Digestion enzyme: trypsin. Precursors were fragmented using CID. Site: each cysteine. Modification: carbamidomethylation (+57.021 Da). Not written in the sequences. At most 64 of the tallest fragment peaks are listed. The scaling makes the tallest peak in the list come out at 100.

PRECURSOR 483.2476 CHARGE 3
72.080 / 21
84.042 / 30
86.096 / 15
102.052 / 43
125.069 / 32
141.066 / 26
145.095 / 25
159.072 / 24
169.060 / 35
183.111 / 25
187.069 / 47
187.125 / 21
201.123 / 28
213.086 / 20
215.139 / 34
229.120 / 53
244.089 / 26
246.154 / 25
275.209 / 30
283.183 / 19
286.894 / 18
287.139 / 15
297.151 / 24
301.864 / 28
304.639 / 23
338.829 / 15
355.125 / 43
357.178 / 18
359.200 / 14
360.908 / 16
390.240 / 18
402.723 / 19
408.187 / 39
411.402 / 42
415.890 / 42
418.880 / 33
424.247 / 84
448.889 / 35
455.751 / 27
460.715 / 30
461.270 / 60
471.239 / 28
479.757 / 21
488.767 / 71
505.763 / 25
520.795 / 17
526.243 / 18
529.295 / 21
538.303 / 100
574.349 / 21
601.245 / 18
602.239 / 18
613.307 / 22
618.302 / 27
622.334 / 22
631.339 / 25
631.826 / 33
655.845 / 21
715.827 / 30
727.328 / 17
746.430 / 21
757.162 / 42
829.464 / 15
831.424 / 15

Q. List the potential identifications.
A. EGGEVETATIADKK
Assignment confidence: firm

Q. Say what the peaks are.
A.
mz,ion
72.080,imm(V)
86.096,imm(L/I)
169.060,b2-H2O
187.069,b2
244.089,b3
275.209,y2
355.125,b4-H2O
390.240,y3
424.247,y8++
461.270,y4
479.757,y9-H2O++
488.767,y9++
529.295,y10-H2O++
538.303,y10++
574.349,y5
601.245,b6
622.334,y12-H2O++
631.339,y12++
746.430,y7
829.464,y8-H2O

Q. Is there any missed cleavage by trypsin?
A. The count is 1, after K13.

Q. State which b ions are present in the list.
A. b2, b3 and b6.

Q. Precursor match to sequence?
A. We calculate m/z 483.2473, so the error is +0.5 ppm.